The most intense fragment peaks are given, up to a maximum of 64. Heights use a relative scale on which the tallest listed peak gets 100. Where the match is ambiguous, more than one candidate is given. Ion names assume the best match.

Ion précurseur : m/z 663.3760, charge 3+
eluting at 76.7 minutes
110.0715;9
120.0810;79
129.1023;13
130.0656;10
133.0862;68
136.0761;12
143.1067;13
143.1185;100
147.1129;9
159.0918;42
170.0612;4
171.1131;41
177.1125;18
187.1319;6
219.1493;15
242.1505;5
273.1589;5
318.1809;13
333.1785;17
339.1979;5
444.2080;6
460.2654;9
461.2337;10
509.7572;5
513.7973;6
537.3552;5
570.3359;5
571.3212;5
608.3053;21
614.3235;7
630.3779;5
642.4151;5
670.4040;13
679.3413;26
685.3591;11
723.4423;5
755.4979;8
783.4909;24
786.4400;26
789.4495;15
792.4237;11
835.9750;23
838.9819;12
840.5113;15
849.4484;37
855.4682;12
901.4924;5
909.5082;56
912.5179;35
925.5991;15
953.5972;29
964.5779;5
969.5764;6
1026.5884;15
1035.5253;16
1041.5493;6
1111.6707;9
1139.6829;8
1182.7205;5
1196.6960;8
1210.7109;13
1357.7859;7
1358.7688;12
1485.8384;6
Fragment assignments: y1+ +K 147.1129, y3+ +GE 333.1785, y4+ +Q 461.2337, y5+ +F 608.3053, y6+ +A 679.3413, y7+ +L 792.4237, y8+ +G 849.4484, y9+ +W 1035.5253, y14++ 786.4400, y15++ +V 835.9750, y16++ +F 909.5082, b2+ +AV 171.1131, b3+ +F 318.1809, b6+ +VGR 630.3779, b8+ +PI 840.5113, b9+ +I 953.5972, b10+ +W 1139.6829, b10++ 570.3359, b11+ +G 1196.6960, y1-H2O+ 129.1023, y2-NH3++ 130.0656, y4-NH3+ 444.2080, y9-NH3++ 509.7572, a2+ 143.1185, a9+ 925.5991, int(GLA) 242.1505, int(FVGR) 460.2654, imm F 120.0810, imm W 159.0918
Possible sequences:
- AVFVGRPIIWGLAFQGEK: very strong
Mods: none
Elemental formula: C96H146N24O22
Monoisotopic mass: 1987.1044 Da
Error: +0.9 ppm
Backbone bonds with an ion: 13 of 17
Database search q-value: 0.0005
Measured neutral mass: 1987.106 Da

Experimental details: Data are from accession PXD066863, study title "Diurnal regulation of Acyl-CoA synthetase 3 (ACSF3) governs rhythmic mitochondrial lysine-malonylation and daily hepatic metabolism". The specimen is from Mus musculus. Sample conditions: material: liver; genotype: Acsf3 knockdown (sh-Acsf3); time: 21 hour; extract: anti-malonyl-lysine antibody enrichment; spike-in: heavy SILAC liver reference mix. Digestion: trypsin. The mass spectrometer used was Orbitrap Exploris 480, with HCD as the fragmentation method.